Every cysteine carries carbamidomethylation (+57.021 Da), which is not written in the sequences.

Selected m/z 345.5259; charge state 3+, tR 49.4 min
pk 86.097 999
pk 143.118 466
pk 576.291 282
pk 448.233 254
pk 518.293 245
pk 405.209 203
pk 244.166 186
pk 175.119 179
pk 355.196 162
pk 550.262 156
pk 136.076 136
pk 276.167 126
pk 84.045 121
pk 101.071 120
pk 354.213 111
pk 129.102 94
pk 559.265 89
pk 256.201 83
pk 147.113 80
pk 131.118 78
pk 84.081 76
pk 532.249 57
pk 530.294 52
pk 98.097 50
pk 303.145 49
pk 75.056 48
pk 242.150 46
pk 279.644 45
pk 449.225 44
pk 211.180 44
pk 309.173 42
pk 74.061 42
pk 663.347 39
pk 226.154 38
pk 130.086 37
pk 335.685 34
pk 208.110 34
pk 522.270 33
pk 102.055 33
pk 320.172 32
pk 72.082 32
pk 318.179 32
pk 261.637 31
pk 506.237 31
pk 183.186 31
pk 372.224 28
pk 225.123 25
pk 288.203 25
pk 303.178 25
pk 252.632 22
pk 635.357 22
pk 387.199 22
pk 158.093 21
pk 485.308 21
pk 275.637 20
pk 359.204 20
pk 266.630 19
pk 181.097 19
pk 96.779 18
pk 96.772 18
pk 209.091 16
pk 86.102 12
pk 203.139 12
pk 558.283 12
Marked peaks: 86.097 is Imm-L/I | 244.166 is y2 | 355.196 is y3-NH3 | 550.262 is b4 | 136.076 is Imm-Y | 84.045 is Imm-E-H2O | 101.071 is Imm-Q | 354.213 is y3-H2O | 129.102 is y1-H2O | 147.113 is y1 | 84.081 is Imm-K-NH3 | 532.249 is b4-H2O | 303.145 is b2-NH3 | 74.061 is y1 2+ | 663.347 is b5 | 226.154 is y2-H2O | 130.086 is y1-NH3 | 522.270 is a4 | 102.055 is Imm-E | 320.172 is b2 | 372.224 is y3 | 387.199 is b6-H2O 2+ | 485.308 is y4 | 275.637 is b4 2+ | 266.630 is b4-H2O 2+
Call: YRETIQPK [very strong, 99%]
Modified residues: none; Precursor error: +0.2 ppm; Observed mass: 1033.556 Da; Order taken from the database: Y1-R2, E3-T4

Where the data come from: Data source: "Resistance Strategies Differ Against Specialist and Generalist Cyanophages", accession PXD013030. Sample conditions: organism: Synechococcus; treatment: cyanophage infection. Proteolysis was carried out with trypsin. Setup: Q Exactive, HCD.